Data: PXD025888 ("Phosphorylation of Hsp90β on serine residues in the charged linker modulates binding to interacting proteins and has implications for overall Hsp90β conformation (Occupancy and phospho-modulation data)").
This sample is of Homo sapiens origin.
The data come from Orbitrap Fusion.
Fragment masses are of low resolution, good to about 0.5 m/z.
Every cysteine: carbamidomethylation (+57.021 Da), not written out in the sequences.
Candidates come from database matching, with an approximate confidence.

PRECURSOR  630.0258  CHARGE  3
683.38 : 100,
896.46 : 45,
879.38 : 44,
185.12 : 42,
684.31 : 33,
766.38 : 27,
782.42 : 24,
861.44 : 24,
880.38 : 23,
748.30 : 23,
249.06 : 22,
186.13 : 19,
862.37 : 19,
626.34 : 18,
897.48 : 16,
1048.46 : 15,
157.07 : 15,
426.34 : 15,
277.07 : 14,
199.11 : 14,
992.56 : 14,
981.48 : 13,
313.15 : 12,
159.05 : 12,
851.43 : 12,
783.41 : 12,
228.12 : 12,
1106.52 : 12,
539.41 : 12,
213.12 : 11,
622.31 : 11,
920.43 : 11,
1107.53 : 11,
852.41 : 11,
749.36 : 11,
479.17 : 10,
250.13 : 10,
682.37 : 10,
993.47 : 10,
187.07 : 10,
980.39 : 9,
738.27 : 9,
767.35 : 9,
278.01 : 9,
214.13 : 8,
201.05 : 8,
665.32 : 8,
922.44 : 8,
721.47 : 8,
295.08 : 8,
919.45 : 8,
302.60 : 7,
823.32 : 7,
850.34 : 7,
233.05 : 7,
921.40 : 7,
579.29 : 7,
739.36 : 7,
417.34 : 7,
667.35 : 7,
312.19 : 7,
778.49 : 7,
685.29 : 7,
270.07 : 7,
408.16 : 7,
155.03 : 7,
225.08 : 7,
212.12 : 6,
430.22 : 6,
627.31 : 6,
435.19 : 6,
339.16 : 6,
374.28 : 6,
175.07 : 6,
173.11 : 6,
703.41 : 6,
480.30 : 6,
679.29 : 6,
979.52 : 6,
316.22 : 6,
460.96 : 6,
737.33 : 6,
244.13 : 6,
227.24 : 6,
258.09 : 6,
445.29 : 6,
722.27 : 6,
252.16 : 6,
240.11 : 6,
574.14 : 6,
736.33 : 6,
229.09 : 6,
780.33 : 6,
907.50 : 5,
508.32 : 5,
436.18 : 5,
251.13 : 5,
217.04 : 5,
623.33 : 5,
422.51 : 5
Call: ALVSHNGSLINVGSLLQR[Label:13C(6)15N(4)] - confident, 99%
Formula: C75[13C]6H140N22[15N]4O25
Monoisotopic mass: 1887.0566 Da
Share of listed intensity explained: 49%
Bonds covered: 12 of 17
Source protein: Cell cycle and apoptosis regulator protein 2 (CCAR2, Q8N163)
Order not shown by the fragments: A1-H5, Q17-R18
Peaks accounted for:
y2: 313.15
y3: 426.34
y4: 539.41
y5: 626.34
y6: 683.38
y7: 782.42
y8: 896.46
b5: 508.32
b6: 622.31
b7: 679.29
b8: 766.38
b9: 879.38
b10: 992.56
b11: 1106.52
y6-18: 665.32
b8-18: 748.30
b9-18: 861.44
a2 or y2^2+: 157.07
y1 or b2: 185.12
b6 isotope: 623.33
y5 isotope: 627.31
y6 isotope: 684.31
b8 isotope: 767.35
y7 isotope: 783.41
b9 isotope: 880.38
y8 isotope: 897.48
b10 isotope: 993.47